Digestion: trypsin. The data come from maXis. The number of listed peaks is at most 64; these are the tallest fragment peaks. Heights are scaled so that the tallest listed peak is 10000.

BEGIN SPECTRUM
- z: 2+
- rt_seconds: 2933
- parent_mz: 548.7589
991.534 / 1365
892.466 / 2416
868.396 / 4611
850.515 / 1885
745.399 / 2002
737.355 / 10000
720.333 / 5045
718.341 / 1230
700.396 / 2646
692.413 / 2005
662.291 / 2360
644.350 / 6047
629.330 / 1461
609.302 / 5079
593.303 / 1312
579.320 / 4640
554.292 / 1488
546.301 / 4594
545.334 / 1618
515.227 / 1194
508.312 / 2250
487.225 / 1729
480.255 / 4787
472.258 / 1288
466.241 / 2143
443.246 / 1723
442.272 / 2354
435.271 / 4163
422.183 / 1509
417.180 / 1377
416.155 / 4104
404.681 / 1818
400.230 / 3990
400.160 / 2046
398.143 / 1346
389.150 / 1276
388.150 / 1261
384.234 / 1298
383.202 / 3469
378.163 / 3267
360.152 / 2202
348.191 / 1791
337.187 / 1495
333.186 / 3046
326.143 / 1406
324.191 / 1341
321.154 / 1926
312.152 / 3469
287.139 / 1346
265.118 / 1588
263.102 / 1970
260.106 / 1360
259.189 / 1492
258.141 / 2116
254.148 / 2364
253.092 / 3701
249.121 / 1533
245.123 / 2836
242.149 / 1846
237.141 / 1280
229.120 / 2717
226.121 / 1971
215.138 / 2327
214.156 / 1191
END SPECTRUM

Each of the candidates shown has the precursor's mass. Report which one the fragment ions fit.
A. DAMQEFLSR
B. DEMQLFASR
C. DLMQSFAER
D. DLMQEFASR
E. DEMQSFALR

DLMQEFASR, listed as D.

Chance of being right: 0.99
Ions assigned:
y3	333.186
y4	480.255
y5	609.302
y6	737.355
y7	868.396
b2	229.120
b3	360.152
y2-NH3	245.123
y6-NH3	720.333
internal MQE	389.150